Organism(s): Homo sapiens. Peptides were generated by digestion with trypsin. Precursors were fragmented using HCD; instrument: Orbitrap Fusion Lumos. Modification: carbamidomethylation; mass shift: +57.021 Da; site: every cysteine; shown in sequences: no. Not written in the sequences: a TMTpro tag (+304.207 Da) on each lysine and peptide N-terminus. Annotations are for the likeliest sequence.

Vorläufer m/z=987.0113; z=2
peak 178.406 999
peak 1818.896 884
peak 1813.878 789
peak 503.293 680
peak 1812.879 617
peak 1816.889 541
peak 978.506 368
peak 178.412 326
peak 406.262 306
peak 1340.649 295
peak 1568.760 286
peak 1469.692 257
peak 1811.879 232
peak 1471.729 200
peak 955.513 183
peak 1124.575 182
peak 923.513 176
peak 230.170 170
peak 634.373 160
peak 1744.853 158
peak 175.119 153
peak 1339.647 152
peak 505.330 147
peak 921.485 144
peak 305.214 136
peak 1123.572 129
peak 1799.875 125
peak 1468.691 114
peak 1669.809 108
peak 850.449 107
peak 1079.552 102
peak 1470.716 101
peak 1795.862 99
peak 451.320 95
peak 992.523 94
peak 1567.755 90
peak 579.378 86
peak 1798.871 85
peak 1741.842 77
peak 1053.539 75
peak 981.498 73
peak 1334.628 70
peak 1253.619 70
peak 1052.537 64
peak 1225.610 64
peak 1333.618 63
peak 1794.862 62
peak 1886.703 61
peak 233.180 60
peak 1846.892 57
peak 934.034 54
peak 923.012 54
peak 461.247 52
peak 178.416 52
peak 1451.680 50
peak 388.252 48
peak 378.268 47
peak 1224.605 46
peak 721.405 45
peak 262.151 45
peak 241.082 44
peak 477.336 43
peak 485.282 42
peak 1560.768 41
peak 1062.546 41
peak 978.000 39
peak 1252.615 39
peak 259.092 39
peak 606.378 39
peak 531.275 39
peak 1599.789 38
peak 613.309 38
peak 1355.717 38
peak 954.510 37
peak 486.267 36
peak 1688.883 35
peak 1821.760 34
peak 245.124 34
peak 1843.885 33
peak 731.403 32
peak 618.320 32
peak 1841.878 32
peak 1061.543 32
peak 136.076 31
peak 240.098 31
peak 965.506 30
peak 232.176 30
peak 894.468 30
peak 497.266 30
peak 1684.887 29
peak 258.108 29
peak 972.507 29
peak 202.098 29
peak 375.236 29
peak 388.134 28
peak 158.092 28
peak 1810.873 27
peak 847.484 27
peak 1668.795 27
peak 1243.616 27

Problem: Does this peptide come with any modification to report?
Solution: No, there is none to report.

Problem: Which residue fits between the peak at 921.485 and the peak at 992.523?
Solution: The residue matching the gap of 71.038 is alanine (A), residue mass 71.037.

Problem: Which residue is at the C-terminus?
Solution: The residue is arginine (R).

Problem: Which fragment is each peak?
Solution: 136.08 is immonium Y; 158.09 is y1-NH3; 175.12 is y1; 245.12 is y2-NH3; 262.15 is y2; 305.21 is whole tag; 375.24 is y3; 378.27 is a1; 406.26 is b1; 477.34 is a2; 485.28 is y4-H2O; 486.27 is y4-NH3; 503.29 is y4; 505.33 is b2; 606.38 is a3; 618.32 is y5; 634.37 is b3; 721.41 is b4; 731.40 is y6; 850.45 is b5; 894.47 is y7; 921.49 is b6; 978.00 is prec-H2O++; 978.51 is prec-NH3++; 981.50 is y8; 992.52 is b7; 1052.54 is y9; 1053.54 is y9 13C; 1061.54 is b8-H2O; 1062.55 is b8-H2O 13C; 1079.55 is b8; 1123.57 is y10; 1224.61 is b9-H2O; 1225.61 is b9-H2O 13C; 1252.62 is y11; 1339.65 is y12; 1468.69 is y13; 1470.72 is b11; 1567.76 is y14

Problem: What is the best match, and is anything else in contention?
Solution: TVESEAASYLDQISR, 99%

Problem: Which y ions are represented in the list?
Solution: y1, y2, y3, y4, y5, y6, y7, y8, y9, y10, y11, y12, y13 and y14.

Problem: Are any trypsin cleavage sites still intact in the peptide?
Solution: No site was missed.